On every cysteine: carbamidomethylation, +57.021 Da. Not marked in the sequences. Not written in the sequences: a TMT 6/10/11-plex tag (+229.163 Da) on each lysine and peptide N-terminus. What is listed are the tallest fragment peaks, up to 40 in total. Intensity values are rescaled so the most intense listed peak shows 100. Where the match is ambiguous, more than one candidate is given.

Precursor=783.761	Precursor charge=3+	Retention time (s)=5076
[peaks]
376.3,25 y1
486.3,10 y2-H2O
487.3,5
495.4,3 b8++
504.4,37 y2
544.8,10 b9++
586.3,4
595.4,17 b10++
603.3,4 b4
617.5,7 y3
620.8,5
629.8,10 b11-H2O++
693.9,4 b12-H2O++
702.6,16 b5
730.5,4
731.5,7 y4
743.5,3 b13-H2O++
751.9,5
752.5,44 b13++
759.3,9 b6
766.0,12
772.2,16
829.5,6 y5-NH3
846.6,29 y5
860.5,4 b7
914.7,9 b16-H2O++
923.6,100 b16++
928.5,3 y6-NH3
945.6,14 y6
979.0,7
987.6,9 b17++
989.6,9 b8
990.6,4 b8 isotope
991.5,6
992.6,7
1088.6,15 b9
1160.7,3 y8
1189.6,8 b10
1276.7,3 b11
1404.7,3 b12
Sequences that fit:
  GQSTVGTEVTSQVDNLQK (prob. 99%)
Modified residues: only the fixed ones
Formula: C93[13C]8H171N25[15N]2O36
Neutral mass: 2348.261 Da
Order not shown by the fragments: G1-T4

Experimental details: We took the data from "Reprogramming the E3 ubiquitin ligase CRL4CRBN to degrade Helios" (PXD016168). The specimen is from Homo sapiens. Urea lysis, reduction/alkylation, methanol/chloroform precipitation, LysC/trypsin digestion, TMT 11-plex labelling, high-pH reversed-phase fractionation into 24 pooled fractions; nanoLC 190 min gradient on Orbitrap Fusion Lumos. Sample details: run type: fraction series; strain: Jurkat; material: cells; health: T-cell acute lymphoblastic leukemia cell line; time: 4 hours; tmt channels: vehicle (DMSO) x3, ALV1 1 µM, ALV2 1 µM; fraction: 9. Protease: trypsin. Acquired on Orbitrap Fusion Lumos with CID. Expect fragment mass errors of up to 0.5 m/z.